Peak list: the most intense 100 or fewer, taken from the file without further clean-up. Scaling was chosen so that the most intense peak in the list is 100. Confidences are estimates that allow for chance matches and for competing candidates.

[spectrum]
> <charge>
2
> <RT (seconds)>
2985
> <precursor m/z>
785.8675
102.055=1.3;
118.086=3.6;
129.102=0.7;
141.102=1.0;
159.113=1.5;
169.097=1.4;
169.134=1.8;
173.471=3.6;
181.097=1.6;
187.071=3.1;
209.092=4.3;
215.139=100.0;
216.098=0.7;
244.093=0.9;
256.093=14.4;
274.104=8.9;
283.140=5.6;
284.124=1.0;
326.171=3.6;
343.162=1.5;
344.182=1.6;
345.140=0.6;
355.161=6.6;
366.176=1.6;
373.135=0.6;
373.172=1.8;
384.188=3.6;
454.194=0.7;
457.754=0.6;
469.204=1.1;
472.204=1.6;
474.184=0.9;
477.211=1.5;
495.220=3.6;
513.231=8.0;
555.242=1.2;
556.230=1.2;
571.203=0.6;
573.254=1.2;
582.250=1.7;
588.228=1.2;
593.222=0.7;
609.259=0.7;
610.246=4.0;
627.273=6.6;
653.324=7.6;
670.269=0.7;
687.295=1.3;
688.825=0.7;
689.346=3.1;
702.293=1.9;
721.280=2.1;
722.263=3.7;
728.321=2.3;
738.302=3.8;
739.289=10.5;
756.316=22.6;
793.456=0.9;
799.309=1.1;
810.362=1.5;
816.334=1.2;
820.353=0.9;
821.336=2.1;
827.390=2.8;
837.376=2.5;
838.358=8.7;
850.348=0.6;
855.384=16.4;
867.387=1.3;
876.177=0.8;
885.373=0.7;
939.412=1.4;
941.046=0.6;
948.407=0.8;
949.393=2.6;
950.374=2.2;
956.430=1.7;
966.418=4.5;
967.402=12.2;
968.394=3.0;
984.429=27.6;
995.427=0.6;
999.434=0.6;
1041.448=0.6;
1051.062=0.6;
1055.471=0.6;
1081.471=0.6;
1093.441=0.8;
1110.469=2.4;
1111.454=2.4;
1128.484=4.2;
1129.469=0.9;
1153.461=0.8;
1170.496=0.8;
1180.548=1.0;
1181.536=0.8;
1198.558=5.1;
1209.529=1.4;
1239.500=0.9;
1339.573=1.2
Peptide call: ADSVPANTENEVEPV (almost certain)
PTMs: none
Precursor error: +2.9 ppm
Intensity explained: 50%
Bonds covered: 8 of 14
Protein match: Amyloid-beta precursor protein (APP, P05067)
Precursor neutral mass: 1569.720 Da
Residues whose order the peaks leave open: A1-D2, P5-N10
What each peak is: 102.055 [imm(E)] | 118.086 [y(1)] | 141.102 [int(PA-CO)] | 169.097 [int(PA)] | 187.071 [b(2)] | 215.139 [y(2)] | 216.098 [int(NT)] | 244.093 [int(EN)] | 256.093 [b(3)-H2O] | 274.104 [b(3)] | 283.140 [int(PAN)] | 326.171 [y(3)-H2O] | 343.162 [int(NEV)] | 344.182 [y(3)] | 345.140 [int(NTE)] | 355.161 [b(4)-H2O] | 373.135 [int(ENE)] | 373.172 [b(4)] | 384.188 [int(PANT)] | 472.204 [int(ENEV)] | 474.184 [int(TENE)] | 513.231 [int(PANTE)] | 627.273 [int(PANTEN)] | 867.387 [b(9)-H2O] | 999.434 [b(10)] | 1110.469 [b(11)-H2O] | 1111.454 [b(11)-NH3] | 1128.484 [b(11)] | 1180.548 [y(11)-H2O] | 1181.536 [y(11)-NH3] | 1198.558 [y(11)] | 1209.529 [b(12)-H2O] | 1339.573 [b(13)-NH3]

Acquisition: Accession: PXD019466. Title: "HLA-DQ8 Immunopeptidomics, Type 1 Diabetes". The sample originates from Homo sapiens. Recorded for this sample: material: B lymphoblastoid cells (EBV-transformed), HLA-DQ8 immunopurified peptides; extract: anti-HLA-DQ immunoaffinity, acid elution. No protease digestion was performed before the peptides were measured. Source instrument: Orbitrap Fusion.